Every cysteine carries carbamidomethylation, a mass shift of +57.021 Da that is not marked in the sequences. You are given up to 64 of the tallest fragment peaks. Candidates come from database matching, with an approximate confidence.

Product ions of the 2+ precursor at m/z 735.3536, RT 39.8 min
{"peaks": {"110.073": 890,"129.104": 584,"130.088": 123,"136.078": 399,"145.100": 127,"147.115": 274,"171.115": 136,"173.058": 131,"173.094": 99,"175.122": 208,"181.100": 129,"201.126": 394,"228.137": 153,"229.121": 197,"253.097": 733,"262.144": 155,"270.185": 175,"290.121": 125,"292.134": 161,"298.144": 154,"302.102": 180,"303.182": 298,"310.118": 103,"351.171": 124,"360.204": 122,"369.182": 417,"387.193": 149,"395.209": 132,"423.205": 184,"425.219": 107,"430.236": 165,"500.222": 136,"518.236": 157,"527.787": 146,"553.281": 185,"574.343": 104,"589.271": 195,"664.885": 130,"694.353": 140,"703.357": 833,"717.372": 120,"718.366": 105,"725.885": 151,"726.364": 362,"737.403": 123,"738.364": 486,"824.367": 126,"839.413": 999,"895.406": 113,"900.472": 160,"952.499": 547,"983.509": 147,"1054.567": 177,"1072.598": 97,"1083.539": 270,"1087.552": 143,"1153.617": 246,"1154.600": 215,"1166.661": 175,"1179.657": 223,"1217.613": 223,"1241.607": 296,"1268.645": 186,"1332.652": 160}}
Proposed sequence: HDGLM(ox)YYTIGQR, almost certain
Modifications: oxidation on M5
Monoisotopic mass: 1468.6769 Da
Error: +10.7 ppm
Share of listed intensity explained: 35%
Bonds covered: 10 of 11
What each peak is: 110.073: immonium H, 136.078: immonium Y, 175.122: y1+, 253.097: b2+, 303.182: y2+, 310.118: b3+, 360.204: y3+, 395.209: a4+, 423.205: b4+, 574.343: y5+, 703.357: parent-CH4SO++, 737.403: y6+, 900.472: y7+, 983.509: y8-CH4SO+, 1153.617: y10-CH4SO+, 1217.613: y10+, 1268.645: y11-CH4SO+, 1332.652: y11+
Probably co-isolated: EVSAMITGQGAYSR, charge 2, m/z 735.36; its peaks: 229.121: b2+, 387.193: b4+, 425.219: y3+, 518.236: b5+, 553.281: y5+, 738.364: y7+, 839.413: y8+, 952.499: y9+, 1083.539: y10+, 1241.607: y12+

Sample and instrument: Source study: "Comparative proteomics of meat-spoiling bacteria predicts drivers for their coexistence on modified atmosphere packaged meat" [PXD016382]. The sample: material: bacterial cells; medium: meat simulation medium; time: exponential growth phase. Protease: trypsin. Fragment spectra were generated by HCD and measured on Q Exactive HF-X.